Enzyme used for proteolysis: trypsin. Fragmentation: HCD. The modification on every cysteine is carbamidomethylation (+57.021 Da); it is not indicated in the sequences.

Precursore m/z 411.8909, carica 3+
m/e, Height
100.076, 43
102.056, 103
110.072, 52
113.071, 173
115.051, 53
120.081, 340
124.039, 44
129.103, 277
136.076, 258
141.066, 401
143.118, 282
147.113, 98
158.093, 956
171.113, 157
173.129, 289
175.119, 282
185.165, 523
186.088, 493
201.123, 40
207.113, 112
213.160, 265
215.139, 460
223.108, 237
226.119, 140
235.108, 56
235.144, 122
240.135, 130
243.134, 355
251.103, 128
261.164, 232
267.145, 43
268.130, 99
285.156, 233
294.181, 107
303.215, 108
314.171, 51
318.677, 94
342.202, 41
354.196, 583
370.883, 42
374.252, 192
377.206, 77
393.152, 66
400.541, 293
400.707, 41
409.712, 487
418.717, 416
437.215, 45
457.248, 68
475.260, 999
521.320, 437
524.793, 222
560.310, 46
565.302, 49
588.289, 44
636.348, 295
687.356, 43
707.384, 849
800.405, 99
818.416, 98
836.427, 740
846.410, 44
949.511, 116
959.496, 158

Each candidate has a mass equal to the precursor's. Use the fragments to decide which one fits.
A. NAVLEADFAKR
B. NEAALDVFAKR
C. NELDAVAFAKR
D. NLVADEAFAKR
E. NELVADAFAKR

Option A.

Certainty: 0.99
Annotation: y1 at 175.119, y2 at 303.215, y3 at 374.252, y4 at 521.320, y4 2+ at 261.164, y5 at 636.348, y5 2+ at 318.677, y6 at 707.384, y6 2+ at 354.196, y7 at 836.427, y7 2+ at 418.717, y8 at 949.511, y8 2+ at 475.260, y9 2+ at 524.793, y10 2+ at 560.310, b2 at 186.088, b3 at 285.156, y7-H2O at 818.416, y7-H2O 2+ at 409.712, b3-H2O at 267.145, b3-NH3 at 268.130, a2 at 158.093, AV-CO internal at 143.118, AV internal at 171.113, VL-CO internal at 185.165, VL internal at 213.160, LE-CO internal at 215.139, LE internal at 243.134, LEA internal at 314.171, VLE internal at 342.202, Imm-E at 102.056, Imm-F at 120.081